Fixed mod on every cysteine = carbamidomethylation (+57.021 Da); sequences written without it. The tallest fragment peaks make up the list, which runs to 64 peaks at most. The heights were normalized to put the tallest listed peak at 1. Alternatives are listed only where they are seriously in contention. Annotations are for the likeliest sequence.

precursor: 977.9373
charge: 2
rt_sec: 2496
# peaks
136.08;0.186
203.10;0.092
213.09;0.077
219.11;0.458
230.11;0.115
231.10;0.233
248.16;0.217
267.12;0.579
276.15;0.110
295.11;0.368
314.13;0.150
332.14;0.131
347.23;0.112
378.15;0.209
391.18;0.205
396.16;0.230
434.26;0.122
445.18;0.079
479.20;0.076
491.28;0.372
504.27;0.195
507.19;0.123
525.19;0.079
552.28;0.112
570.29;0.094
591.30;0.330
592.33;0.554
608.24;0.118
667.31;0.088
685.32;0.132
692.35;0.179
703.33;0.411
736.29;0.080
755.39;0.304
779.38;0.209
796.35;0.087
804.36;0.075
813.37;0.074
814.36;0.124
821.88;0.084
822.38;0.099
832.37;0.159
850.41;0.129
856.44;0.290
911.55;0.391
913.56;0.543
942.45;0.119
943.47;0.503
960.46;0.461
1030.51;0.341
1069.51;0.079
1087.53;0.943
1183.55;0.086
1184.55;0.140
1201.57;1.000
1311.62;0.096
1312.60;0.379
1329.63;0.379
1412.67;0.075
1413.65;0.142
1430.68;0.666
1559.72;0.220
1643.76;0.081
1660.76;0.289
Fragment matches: 248.16 -> y2, 347.23 -> y3, 434.26 -> y4, 491.28 -> y5, 592.33 -> y6, 755.39 -> y7, 856.44 -> y8, 943.47 -> y9, 1030.51 -> y10, 1087.53 -> y11, 1201.57 -> y12, 1329.63 -> y13, 1430.68 -> y14, 1559.72 -> y15, 1660.76 -> y16, 295.11 -> b2, 396.16 -> b3, 1069.51 -> y11-H2O, 1183.55 -> y12-H2O, 1184.55 -> y12-NH3, 1311.62 -> y13-H2O, 1312.60 -> y13-NH3, 1412.67 -> y14-H2O, 1413.65 -> y14-NH3, 821.88 -> y16-H2O²⁺, 822.38 -> y16-NH3²⁺, 378.15 -> b3-H2O, 507.19 -> b4-H2O, 608.24 -> b5-H2O, 736.29 -> b6-H2O, 267.12 -> a2, 203.10 -> internal TE-CO, 213.09 -> internal TE-H2O, 230.11 -> internal TQ, 231.10 -> internal TE, 314.13 -> internal TET-H2O, 332.14 -> internal TET, 136.08 -> imm Y
First choice: YMTETQNGSSTYTGSVTK
ID confidence: 99%
Other contenders: nothing close
Formula: C81H127N21O33S | Monoisotopic mass: 1953.8626 Da | Precursor error: -1.3 ppm | Intensity explained: 67% | Bonds covered: 15 of 17 | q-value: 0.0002 | Protein match: Pectate lyase (PBR_0608, D8DZK2) | Location: 406-423 | Precursor neutral mass: 1953.860 Da

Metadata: This sample is of Segatella baroniae B14 origin. Sample details: strain: B14; material: cells; medium: M2-B. The digesting enzyme was trypsin. The instrument was Q Exactive HF, and the fragmentation method was HCD.